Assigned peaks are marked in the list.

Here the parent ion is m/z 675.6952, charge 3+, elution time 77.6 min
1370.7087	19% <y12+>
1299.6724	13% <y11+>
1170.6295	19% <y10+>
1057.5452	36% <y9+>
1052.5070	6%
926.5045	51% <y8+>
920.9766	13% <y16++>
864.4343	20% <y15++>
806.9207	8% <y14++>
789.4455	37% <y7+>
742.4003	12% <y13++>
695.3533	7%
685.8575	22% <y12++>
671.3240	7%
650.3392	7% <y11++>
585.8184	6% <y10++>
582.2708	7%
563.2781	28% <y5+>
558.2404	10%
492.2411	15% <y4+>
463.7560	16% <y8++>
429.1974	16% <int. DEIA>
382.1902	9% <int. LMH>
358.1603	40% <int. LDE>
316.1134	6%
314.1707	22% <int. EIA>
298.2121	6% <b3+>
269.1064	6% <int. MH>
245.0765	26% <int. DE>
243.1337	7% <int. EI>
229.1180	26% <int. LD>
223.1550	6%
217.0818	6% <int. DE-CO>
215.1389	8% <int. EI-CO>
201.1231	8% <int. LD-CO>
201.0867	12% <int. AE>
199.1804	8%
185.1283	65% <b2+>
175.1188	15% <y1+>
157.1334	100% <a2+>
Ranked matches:
* ALLDEIAELMHILASTER - confident
Mods: none
Theoretical neutral mass: 2024.0612 Da
Precursor error: +1.3 ppm
Bonds covered: 13 of 17
Taxon: Aliivibrio salmonicida
Precursor neutral mass: 2024.064 Da

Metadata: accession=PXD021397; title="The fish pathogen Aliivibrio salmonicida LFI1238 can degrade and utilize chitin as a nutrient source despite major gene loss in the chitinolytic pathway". Taxonomy: Aliivibrio salmonicida LFI1238. The protease here was trypsin. Fragmentation was carried out by HCD, with Q Exactive as the instrument.